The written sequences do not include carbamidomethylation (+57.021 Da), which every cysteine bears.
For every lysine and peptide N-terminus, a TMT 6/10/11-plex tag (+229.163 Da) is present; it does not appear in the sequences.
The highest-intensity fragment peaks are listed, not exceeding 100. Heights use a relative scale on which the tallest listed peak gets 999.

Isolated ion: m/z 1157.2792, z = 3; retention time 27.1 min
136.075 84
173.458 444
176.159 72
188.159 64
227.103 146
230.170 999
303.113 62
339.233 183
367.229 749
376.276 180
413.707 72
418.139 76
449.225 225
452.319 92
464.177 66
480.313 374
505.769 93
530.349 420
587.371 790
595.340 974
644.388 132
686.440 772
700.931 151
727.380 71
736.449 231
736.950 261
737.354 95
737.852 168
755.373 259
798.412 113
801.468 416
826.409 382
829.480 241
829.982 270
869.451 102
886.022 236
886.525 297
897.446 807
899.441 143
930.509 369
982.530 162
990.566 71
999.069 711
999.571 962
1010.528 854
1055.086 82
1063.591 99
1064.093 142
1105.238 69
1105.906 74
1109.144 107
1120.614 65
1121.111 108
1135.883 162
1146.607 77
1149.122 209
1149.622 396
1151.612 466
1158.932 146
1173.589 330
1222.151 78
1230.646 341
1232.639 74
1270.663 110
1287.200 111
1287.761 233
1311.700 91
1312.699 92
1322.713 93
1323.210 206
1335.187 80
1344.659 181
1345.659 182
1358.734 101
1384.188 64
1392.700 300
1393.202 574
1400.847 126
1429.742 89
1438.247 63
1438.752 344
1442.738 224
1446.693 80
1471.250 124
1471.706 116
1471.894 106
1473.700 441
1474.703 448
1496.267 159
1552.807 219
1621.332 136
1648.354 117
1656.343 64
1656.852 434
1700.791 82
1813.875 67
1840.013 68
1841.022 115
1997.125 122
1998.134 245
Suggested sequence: HIDCAAIYGNEPEIGEALKEDVGPGK
Confidence: very strong
Modified residues: only the fixed ones
Chemical formula: C144[13C]12H248N35[15N]3O48S
Calculated mass: 3468.8168 Da
Precursor mass error: -0.3 ppm
Share of listed intensity explained: 83%
Bond coverage: 22 of 25
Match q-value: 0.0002
Protein match: Aldo-keto reductase family 1 member A1 (AKR1A1, P14550)
Residues: 43-68
Species: Homo sapiens
Stretches of unproven order: P12-E13, G15-E16, P24-G25
Ions assigned: y1 376.28 | y3 530.35 | y4 587.37 | y5 686.44 | y6 801.47 | y7 930.51 | y8 1287.76 | y8^2 644.39 | y9 1400.85 | y9^2 700.93 | y10 1471.89 | y10^2 736.45 | y12^2 829.48 | y13^2 886.02 | y15 1997.13 | y15^2 999.07 | y16^2 1063.59 | y17^2 1120.61 | y18^2 1149.12 | y19^2 1230.65 | y20^2 1287.20 | y21^2 1322.71 | y23^2 1438.25 | b1 367.23 | b2 480.31 | b3 595.34 | b4 755.37 | b5 826.41 | b5^2 413.71 | b6 897.45 | b6^2 449.23 | b7 1010.53 | b7^2 505.77 | b8 1173.59 | b10 1344.66 | b11 1473.70 | b11^2 737.35 | b19^2 1270.66 | b20^2 1335.19 | b21^2 1392.70 | y16-NH3^2 1055.09 | y19-NH3^2 1222.15 | y23-NH3^2 1429.74 | b21-NH3^2 1384.19 | a1 339.23 | a2 452.32 | a4 727.38 | a5 798.41 | a6 869.45 | a7 982.53 | precursor-NH3^3 1151.61 | EP internal 227.10 | CAA internal 303.11 | DCAA internal 418.14 | YGNE internal 464.18 | Y immonium 136.08 | whole tag 230.17 | y10^2 M+1 736.95 | b11^2 M+1 737.85 | y12^2 M+1 829.98 | y13^2 M+1 886.53 | y15^2 M+1 999.57 | y16^2 M+1 1064.09 | y17^2 M+1 1121.11 | y18^2 M+1 1149.62 | y21^2 M+1 1323.21 | b10 M+1 1345.66 | b21^2 M+1 1393.20 | b11 M+1 1474.70 | y15 M+1 1998.13

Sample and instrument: The biological source of the sample is Homo sapiens. Protease for the digest: trypsin. Data were collected with HCD fragmentation on Orbitrap Fusion.